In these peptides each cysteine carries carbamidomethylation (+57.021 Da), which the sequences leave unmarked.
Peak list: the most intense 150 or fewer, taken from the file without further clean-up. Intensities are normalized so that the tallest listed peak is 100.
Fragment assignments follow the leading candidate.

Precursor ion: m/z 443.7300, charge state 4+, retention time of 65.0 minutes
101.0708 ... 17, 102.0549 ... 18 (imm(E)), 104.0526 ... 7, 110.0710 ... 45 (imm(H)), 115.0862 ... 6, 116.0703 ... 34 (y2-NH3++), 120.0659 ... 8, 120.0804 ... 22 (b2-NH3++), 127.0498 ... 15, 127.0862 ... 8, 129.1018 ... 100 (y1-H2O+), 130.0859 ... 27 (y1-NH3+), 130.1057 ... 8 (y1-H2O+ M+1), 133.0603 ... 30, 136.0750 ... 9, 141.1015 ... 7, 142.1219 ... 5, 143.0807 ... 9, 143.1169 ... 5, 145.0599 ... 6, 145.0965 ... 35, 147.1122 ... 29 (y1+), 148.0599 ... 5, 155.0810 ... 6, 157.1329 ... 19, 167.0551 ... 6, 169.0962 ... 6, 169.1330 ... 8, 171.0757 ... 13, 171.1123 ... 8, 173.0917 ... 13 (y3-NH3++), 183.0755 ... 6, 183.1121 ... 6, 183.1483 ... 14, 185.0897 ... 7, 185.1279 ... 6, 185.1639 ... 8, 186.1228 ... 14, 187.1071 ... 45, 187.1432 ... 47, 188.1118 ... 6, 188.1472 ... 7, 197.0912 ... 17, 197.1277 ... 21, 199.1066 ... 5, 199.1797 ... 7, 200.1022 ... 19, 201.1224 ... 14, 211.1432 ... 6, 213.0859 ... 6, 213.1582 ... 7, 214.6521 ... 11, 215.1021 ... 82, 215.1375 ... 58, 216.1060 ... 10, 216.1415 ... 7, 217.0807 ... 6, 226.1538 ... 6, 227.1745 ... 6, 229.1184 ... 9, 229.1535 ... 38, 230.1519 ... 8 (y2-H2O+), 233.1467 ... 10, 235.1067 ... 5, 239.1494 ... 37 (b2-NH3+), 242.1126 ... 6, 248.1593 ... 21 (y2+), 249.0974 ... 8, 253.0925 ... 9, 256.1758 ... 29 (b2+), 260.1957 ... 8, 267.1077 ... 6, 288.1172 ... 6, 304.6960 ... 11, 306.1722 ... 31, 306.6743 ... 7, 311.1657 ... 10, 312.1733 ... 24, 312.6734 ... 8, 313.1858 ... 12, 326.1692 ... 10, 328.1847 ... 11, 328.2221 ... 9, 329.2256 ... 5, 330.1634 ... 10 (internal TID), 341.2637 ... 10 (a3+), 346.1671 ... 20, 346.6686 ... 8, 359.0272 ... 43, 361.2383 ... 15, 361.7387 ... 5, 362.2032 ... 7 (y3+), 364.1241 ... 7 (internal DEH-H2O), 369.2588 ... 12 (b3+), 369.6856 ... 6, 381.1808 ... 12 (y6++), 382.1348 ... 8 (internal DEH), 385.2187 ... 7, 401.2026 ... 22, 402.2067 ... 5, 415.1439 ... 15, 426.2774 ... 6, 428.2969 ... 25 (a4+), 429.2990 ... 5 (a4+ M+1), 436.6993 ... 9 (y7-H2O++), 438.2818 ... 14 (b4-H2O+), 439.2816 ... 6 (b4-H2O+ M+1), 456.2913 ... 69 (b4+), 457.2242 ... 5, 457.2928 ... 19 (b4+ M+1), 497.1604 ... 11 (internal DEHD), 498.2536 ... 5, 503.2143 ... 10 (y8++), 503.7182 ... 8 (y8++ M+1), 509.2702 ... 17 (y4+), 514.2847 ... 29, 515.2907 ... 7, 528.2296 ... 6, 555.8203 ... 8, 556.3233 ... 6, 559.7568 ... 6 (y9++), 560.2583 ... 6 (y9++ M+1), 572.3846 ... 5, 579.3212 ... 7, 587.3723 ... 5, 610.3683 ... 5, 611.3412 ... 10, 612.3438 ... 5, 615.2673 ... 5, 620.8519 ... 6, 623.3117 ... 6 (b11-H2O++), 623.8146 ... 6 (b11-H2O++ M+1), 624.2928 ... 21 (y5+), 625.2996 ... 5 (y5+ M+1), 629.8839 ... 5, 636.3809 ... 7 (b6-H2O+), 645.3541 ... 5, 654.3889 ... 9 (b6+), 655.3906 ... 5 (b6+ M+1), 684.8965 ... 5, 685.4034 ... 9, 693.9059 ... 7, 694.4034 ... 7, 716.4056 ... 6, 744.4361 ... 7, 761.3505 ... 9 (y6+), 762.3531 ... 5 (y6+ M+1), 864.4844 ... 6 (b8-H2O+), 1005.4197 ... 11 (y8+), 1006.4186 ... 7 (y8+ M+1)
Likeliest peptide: VRLSPTIDEHDFNTK [very high, 99%]
PTMs: none
Error: +0.5 ppm
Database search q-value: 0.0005
Protein: Translation initiation factor IF-3 (infC, P55872)
Protein's organism: Bacillus subtilis
Measured neutral mass: 1770.891 Da
Specificity: one end was not made by the enzyme
Residues the ladder does not order: V1-R2, P5-T6, D8-E9

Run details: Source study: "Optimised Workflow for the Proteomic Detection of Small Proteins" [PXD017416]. Sample source (organism): Bacillus subtilis subsp. subtilis str. 168. enzyme=trypsin. How were the ions fragmented? By HCD.